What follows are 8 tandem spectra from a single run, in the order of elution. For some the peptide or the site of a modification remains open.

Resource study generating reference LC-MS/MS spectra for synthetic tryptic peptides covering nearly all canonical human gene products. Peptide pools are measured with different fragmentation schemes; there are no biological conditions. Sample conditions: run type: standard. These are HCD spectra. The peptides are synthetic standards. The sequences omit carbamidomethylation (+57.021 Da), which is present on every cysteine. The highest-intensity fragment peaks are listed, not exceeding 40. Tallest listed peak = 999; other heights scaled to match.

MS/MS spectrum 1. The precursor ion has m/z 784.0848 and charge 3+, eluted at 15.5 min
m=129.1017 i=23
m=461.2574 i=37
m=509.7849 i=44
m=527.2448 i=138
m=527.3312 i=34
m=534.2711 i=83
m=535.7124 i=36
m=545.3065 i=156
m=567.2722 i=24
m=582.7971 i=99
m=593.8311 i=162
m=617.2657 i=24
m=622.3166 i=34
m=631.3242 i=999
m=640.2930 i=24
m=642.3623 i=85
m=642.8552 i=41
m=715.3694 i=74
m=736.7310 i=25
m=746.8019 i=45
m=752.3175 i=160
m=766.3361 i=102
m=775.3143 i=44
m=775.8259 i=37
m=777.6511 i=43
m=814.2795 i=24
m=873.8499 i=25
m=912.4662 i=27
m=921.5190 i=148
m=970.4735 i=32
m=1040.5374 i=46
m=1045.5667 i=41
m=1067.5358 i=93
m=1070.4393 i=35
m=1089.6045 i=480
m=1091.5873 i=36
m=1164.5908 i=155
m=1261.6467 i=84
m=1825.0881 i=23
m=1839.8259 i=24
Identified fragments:
631.3242	y12(2+)
1089.6045	b12
593.8311	b13(2+)
545.3065	b12(2+)
1164.5908	y11
921.5190	b10
582.7971	y11(2+)
1067.5358	y10
642.3623	b14(2+)
1261.6467	y12
534.2711	y10(2+)
715.3694	y14(2+)
1040.5374	y21(2+)
509.7849	b11(2+)
461.2574	b10(2+)
527.3312	b6
622.3166	y12-18(2+)
970.4735	y9
912.4662	y18(2+)
736.7310	y22(3+)
129.1017	y1-18
Top hit: AAKGAKPEPAPAPPPPGAKPEEDK (probable, 90%)

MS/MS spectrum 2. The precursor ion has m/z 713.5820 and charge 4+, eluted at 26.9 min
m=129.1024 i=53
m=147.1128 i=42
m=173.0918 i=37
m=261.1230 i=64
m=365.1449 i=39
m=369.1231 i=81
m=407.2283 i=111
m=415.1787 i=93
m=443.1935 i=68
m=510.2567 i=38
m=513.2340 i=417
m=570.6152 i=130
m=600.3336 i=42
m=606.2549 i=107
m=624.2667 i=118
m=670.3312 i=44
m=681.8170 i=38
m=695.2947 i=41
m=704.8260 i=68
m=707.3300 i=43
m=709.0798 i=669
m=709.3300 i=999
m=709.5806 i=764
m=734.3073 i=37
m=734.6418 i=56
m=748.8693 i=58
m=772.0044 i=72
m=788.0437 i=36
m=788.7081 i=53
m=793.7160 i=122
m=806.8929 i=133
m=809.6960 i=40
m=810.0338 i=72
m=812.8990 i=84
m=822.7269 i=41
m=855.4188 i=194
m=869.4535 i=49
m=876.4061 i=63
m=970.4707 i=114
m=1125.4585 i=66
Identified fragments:
709.3300	p-17(4+)
709.5806	p-17(4+) iso1
709.0798	p-18(4+)
855.4188	y15(2+)
806.8929	y14(2+)
570.6152	y15(3+)
793.7160	y20(3+)
407.2283	y3
369.1231	b3-17
1125.4585	b9-17
261.1230	int PY
129.1024	y1-18
670.3312	y11-18(2+)
147.1128	y1
822.7269	y21(3+)
Top hit: QPCSPQRCQPPASCSPHENILPYK (probable, 90%)

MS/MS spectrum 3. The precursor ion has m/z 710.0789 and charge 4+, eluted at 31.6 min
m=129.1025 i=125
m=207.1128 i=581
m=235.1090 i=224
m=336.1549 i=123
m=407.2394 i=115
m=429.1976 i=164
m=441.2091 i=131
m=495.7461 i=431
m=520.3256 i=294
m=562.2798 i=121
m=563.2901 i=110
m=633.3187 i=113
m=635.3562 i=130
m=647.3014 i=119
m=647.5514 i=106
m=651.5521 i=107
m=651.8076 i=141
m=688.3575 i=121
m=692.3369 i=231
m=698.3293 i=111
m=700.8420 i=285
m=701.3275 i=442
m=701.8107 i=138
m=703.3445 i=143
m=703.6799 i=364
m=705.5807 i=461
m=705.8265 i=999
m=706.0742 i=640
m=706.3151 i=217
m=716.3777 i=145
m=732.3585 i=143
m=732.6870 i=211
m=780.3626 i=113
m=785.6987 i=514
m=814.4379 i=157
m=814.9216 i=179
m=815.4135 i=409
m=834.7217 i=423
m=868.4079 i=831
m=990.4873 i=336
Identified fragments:
705.8265	p-17(4+)
868.4079	y22(3+)
706.0742	p-17(4+) iso1
207.1128	a2
785.6987	y20(3+)
705.5807	p-18(4+)
834.7217	y21(3+)
235.1090	b2
732.6870	y19(3+) iso1
703.3445	y18(3+)
732.3585	y19(3+)
651.8076	y22(4+) iso1
129.1025	y1-18
336.1549	b3
780.3626	y13(2+)
651.5521	y22(4+)
Top hit: SFTFCSGLIQHQQNHTDEKPYDGK (probable, 90%)

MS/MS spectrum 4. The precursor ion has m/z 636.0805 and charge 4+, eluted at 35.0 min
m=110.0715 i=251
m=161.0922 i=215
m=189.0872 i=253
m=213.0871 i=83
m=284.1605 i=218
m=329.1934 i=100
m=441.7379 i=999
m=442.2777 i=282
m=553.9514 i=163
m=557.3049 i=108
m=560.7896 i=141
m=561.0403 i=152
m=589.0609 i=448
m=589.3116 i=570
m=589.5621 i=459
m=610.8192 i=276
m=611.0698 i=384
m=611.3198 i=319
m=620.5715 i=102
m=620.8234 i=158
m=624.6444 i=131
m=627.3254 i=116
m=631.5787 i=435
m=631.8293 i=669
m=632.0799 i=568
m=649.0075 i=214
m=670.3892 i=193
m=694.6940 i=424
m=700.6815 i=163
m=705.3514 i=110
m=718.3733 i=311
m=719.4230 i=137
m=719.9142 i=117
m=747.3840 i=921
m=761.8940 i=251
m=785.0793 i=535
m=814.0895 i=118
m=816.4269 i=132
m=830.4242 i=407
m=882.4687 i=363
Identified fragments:
441.7379	y8(2+)
747.3840	y21(3+)
631.8293	p-17(4+)
589.3116	y22(4+) iso1
632.0799	p-17(4+) iso1
785.0793	y22(3+)
589.5621	y22(4+) iso2
589.0609	y22(4+)
631.5787	p-18(4+)
694.6940	y19(3+)
830.4242	b16(2+)
611.0698	y23(4+) iso1
882.4687	y8
611.3198	y23(4+) iso2
718.3733	y20(3+)
442.2777	y4
610.8192	y23(4+)
189.0872	b2
761.8940	b15(2+)
110.0715	Imm-H
284.1605	b3-18
161.0922	a2
649.0075	y18(3+)
670.3892	y6
700.6815	b20(3+)
553.9514	b16(3+)
561.0403	y21(4+) iso1
560.7896	y21(4+)
624.6444	b18(3+)
814.0895	y23(3+)
705.3514	b14(2+)
557.3049	y5
329.1934	y3
213.0871	int PD
Top hit: TSLSAHCRGPLATGLHPDLDLPGR (secure, 99%)

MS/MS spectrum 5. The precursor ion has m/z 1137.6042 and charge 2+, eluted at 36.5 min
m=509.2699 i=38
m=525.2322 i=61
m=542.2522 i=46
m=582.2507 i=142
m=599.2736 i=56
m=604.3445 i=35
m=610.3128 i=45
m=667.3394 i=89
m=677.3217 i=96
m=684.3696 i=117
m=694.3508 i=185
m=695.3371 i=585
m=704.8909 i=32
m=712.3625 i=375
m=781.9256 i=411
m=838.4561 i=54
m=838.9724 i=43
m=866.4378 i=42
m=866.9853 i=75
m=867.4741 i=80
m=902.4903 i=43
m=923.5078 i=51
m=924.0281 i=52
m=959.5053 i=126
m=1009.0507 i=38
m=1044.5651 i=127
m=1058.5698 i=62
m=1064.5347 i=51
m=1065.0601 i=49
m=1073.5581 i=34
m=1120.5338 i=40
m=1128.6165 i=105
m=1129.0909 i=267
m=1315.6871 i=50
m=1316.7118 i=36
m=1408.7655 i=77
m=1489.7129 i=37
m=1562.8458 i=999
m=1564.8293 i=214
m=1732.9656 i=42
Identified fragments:
1562.8458	y16
695.3371	b8-17
781.9256	y16(2+)
712.3625	b8
1129.0909	p-17(2+)
694.3508	b8-18
582.2507	b7-17
1044.5651	y22(2+)
959.5053	y9
684.3696	a8
1128.6165	p-18(2+)
1408.7655	y14
866.9853	y18(2+)
1058.5698	y10
525.2322	b6-17
599.2736	b7
838.4561	y17(2+)
923.5078	y19(2+)
1064.5347	b23(2+)
1315.6871	b15
542.2522	b6
902.4903	y8
866.4378	b10
1732.9656	y18
1009.0507	y21(2+)
704.8909	y14(2+)
Top hit: GEAGNLGIPGPPGVVGPQGPRGYK (probable, 90%)

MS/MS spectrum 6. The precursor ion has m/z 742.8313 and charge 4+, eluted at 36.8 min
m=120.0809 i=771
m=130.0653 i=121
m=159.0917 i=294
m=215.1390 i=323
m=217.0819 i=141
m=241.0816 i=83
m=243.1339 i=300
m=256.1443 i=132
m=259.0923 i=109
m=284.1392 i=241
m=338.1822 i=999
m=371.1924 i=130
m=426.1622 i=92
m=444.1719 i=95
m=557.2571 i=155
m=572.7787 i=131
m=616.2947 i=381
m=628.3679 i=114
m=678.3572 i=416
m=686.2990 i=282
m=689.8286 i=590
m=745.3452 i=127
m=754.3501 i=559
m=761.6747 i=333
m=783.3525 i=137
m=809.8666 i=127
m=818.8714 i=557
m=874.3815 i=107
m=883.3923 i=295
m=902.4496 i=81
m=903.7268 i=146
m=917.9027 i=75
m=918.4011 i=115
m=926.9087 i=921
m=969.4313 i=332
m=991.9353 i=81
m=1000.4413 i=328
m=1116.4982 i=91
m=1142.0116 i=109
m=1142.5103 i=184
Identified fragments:
338.1822	y2
926.9087	y15(2+)
120.0809	Imm-F
689.8286	y11(2+)
754.3501	y12(2+)
818.8714	y13(2+)
678.3572	y5
616.2947	y10(2+)
761.6747	y18(3+)
969.4313	b8
1000.4413	y16(2+)
215.1390	a2
243.1339	b2
883.3923	y14(2+)
159.0917	Imm-W
686.2990	b6
284.1392	int PW
1142.5103	y18(2+) iso1
557.2571	b5
217.0819	int SE
783.3525	b7
256.1443	int PW-28
572.7787	y9(2+)
371.1924	b3
809.8666	y13-18(2+)
745.3452	y12-18(2+)
918.4011	y15-17(2+)
259.0923	int EE
1142.0116	y18(2+)
874.3815	y14-18(2+)
444.1719	int EQGE
1116.4982	b9
241.0816	int EE-18
991.9353	y16-17(2+)
902.4496	y7
917.9027	y15-18(2+)
Top hit: LEQGEEPWFSEEEFSNQSHPKDYR (secure, 99%)

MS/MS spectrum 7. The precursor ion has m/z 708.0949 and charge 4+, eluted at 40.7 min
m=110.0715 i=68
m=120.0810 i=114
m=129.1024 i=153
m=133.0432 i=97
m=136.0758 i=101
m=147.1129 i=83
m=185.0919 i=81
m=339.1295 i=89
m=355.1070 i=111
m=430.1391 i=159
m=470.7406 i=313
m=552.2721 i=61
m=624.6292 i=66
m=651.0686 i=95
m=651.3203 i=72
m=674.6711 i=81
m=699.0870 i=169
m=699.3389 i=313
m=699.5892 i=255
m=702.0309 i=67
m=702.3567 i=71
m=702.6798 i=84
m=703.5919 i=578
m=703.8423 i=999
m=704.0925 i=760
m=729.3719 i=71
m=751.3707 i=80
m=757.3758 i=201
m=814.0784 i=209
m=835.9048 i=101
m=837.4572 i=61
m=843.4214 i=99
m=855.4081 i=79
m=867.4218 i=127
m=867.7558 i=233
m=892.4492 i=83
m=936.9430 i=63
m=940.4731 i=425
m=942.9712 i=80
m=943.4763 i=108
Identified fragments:
703.8423	p-17(4+)
704.0925	p-17(4+) iso1
703.5919	p-18(4+)
940.4731	y9
470.7406	y9(2+)
867.7558	y22(3+) iso1
814.0784	y21(3+)
757.3758	y19(3+)
430.1391	b4-17
129.1024	y1-18
867.4218	y22(3+)
120.0810	Imm-F
943.4763	y16(2+) iso1
136.0758	Imm-Y
835.9048	y14(2+)
843.4214	y8
133.0432	Imm-C(cam)
147.1129	y1
892.4492	y15(2+)
674.6711	y17(3+)
942.9712	y16(2+)
855.4081	b14-17(2+)
729.3719	y6
110.0715	Imm-H
936.9430	b15-17(2+)
552.2721	y10(2+)
Top hit: QTCGLFTHTIFYKEYPGGPQELDK (secure, 99%)

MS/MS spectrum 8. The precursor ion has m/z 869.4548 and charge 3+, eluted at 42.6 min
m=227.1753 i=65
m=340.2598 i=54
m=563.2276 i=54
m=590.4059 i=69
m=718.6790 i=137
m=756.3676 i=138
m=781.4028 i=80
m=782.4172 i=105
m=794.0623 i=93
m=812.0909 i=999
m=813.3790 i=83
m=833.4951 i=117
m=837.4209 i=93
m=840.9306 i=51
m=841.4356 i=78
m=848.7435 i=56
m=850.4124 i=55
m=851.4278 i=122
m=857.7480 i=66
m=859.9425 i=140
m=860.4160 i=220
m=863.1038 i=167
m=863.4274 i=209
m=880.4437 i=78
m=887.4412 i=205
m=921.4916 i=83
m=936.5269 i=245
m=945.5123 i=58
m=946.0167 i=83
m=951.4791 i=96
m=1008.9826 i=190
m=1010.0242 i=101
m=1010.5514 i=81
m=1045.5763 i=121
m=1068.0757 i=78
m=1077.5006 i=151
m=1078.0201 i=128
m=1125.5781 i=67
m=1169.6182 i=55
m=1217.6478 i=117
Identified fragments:
812.0909	y22(3+)
936.5269	y17(2+)
887.4412	b16(2+)
1045.5763	y19(2+)
1217.6478	y22(2+)
1125.5781	y20(2+)
Top hit: TAPSCAFPVQFRQPSVSGLSQITK (uncertain, 60%)